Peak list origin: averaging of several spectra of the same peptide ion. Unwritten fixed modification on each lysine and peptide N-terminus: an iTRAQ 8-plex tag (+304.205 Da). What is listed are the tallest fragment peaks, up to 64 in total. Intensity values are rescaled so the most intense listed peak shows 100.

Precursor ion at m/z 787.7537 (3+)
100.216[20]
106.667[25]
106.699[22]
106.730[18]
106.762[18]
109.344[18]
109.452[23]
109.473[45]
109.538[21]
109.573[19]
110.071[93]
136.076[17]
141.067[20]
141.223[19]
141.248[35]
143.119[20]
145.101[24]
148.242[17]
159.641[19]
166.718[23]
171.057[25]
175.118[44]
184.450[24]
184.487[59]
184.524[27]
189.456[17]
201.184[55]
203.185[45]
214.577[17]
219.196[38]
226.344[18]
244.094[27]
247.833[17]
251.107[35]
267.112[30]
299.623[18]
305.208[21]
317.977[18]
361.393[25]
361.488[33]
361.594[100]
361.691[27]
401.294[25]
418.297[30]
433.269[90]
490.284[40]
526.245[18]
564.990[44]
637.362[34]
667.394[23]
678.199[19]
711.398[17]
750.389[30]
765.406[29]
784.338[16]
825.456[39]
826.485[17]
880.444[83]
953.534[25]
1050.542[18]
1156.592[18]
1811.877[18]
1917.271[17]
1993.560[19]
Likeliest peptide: QGFQDLGASSLQSAHELLR
Estimated confidence: near certain
Theoretical neutral mass: 2360.2391 Da; Organism: Arabidopsis thaliana; Order taken from the database: L6-G7, A8-L11, S13-A14, H15-E16
Peak identities:
m/z 175.12: y1 +R
m/z 401.29: y3 +LL
m/z 667.39: y5 +HE
m/z 825.46: y7 +SA
m/z 953.53: y8 +Q
m/z 433.27: b1 +Q
m/z 490.28: b2 +G
m/z 637.36: b3 +F
m/z 765.41: b4 +Q
m/z 880.44: b5 +D
m/z 1050.54: b7 +LG
m/z 110.07: imm. H
m/z 305.21: intact tag

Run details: Sample origin: Arabidopsis thaliana. Note that fragmentation was by HCD.